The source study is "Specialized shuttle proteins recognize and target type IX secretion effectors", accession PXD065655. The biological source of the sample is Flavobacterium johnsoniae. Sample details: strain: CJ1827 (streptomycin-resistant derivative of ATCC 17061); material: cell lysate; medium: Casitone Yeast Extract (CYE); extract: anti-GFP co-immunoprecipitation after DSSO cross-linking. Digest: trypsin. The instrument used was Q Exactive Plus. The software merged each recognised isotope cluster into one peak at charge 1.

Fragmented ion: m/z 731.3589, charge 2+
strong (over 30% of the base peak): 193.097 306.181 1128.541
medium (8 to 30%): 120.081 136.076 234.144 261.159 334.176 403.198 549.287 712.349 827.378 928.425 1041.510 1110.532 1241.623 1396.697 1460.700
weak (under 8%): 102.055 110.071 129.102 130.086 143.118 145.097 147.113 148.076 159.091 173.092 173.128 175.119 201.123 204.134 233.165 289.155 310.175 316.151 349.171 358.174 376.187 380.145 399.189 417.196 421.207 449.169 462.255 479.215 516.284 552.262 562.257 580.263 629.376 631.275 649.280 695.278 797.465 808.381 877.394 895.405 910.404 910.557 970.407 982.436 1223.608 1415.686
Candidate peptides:
1. [Carbamidomethyl]-YLSLTDYSLDSK (confidence 70%)
2. another sequence or form (confidence 30%)
Neutral mass: 1460.703 Da
Matched peaks: y1 (147.11), y2 (234.14), y3 (349.17), y4 (462.26), y5 (549.29), y6 (712.35), y7 (827.38), y8 (928.43), y9 (1041.51), y10 (1128.54), y11 (1241.62), b2 (334.18), b3 (421.21), y1-18 (129.10), y1-17 (130.09), y10-18 (1110.53), y11-18 (1223.61), b3-18 (403.20), b4-18 (516.28), a1 (193.10), a2 (306.18), internal-LS-28 (173.13), internal-LS (201.12), internal-SLD (316.15), internal-TDY (380.15), internal-SLTD (417.20), internal-DYSL (479.22), Y immonium (136.08)